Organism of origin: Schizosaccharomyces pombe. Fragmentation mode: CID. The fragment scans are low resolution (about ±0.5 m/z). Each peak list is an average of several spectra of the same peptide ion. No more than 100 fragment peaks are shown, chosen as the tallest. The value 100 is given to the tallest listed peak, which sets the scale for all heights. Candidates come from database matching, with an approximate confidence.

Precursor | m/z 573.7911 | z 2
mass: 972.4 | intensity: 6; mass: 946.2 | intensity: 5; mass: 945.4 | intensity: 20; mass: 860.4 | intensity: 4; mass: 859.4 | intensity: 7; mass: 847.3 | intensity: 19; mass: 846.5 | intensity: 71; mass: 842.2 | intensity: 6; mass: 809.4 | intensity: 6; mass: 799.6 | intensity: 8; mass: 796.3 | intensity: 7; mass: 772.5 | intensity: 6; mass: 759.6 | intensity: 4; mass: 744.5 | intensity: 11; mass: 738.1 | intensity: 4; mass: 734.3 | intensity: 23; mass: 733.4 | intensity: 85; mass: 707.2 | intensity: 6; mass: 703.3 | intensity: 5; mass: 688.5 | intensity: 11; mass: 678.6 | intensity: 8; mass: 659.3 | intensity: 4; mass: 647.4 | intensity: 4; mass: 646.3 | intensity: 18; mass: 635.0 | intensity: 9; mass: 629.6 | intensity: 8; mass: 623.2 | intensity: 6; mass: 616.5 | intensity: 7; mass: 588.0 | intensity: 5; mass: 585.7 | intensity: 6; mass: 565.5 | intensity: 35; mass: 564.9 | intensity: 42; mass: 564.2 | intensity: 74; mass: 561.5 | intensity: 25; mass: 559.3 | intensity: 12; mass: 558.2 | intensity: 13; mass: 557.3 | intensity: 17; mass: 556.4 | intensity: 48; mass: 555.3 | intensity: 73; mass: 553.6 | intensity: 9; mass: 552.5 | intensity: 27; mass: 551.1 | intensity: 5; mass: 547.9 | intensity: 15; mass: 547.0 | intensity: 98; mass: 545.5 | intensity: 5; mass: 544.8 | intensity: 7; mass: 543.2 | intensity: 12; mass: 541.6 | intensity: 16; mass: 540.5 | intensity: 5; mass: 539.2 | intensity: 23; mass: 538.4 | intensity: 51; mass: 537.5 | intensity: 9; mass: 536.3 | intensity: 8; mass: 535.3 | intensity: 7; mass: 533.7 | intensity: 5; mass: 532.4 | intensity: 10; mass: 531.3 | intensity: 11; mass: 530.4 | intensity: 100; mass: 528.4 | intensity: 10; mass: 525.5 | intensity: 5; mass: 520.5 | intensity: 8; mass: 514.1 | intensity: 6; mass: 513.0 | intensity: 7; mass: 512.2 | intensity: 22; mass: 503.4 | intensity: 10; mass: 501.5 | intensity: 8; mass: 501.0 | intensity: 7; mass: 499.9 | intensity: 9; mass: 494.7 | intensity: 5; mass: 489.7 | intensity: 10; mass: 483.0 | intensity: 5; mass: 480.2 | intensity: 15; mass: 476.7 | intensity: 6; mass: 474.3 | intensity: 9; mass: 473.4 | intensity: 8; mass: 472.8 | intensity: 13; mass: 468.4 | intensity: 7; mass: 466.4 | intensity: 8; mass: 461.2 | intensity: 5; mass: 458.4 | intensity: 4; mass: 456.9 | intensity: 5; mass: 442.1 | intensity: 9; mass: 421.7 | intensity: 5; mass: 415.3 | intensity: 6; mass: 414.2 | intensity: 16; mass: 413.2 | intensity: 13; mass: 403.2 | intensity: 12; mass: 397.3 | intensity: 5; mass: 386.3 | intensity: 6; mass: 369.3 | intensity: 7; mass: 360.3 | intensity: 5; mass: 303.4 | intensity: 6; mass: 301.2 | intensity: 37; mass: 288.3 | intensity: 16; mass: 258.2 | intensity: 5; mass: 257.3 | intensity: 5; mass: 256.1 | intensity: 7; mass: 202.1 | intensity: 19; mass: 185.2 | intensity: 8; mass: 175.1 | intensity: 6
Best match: SNVLSDQDLR
Confidence: confident, 99%
Modifications: none | Calculated monoisotopic mass: 1145.5677 Da | Matched intensity: 34% | Bonds covered: 9 of 9 | From protein: Set1 complex component shg1 (shg1, Q10321) | Protein's organism: Schizosaccharomyces pombe | Order not fixed by the main ion series: none
Explained peaks: 175.1 y1; 202.1 b2; 288.3 y2; 301.2 b3; 397.3 b4-NH3; 403.2 y3; 414.2 b4; 415.3 b4 iso1; 530.4 y9²⁺; 531.3 y4; 564.9 parent-H2O²⁺; 646.3 y5; 647.4 y5 iso1; 733.4 y6; 734.3 y6 iso1; 744.5 b7; 846.5 y7; 859.4 b8; 860.4 b8 iso1; 945.4 y8; 972.4 b9